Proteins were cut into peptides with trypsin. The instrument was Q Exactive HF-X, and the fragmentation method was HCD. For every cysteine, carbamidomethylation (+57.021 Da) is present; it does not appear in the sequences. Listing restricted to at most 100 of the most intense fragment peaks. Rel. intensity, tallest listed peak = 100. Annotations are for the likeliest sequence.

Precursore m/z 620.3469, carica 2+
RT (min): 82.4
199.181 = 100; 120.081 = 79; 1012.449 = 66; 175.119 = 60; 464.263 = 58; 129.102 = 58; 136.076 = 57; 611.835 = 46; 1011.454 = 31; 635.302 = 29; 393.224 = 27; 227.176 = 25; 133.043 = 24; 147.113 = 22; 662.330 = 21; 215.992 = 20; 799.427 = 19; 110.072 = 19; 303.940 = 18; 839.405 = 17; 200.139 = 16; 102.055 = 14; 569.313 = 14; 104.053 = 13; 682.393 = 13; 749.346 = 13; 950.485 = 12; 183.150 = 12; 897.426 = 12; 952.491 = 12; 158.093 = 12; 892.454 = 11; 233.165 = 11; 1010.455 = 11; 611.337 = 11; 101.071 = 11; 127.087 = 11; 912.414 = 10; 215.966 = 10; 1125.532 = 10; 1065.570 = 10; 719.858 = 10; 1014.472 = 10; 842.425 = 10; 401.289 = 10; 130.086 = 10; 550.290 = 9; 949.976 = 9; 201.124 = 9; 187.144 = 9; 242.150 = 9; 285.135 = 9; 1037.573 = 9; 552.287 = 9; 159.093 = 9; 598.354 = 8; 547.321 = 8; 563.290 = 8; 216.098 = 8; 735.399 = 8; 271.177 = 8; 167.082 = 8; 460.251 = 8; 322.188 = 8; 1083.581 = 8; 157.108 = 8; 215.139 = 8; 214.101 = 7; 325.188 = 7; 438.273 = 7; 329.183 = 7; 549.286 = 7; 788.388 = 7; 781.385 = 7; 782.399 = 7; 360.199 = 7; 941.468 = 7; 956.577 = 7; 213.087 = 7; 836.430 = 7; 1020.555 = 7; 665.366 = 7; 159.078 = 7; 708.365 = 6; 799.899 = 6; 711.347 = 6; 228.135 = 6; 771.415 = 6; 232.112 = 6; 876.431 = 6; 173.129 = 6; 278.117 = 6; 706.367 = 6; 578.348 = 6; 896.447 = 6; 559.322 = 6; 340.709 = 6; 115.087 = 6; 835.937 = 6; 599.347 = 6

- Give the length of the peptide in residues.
  Residue count: 10.

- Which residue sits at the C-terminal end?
  Residue: arginine (R).

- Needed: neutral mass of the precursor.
  Take the m/z, subtract 1.00728, multiply what remains by 2, and you get 1238.679 Da.

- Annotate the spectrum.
  175.119: y1 +R | 401.289: y3 +LL | 1083.581: y9 | 563.290: b5 | 839.405: b7 +FE | 952.491: b8 +L | 1065.570: b9 +L | 157.108: y1-H2O | 158.093: y1-NH3 | 271.177: y2-NH3 | 1037.573: a9 | 611.337: precursor-H2O++ | 611.835: precursor-NH3++ | 102.055: Imm-E | 120.081: Imm-F | 136.076: Imm-Y

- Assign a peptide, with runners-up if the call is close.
  RSGYVFELLR [confident, 99%]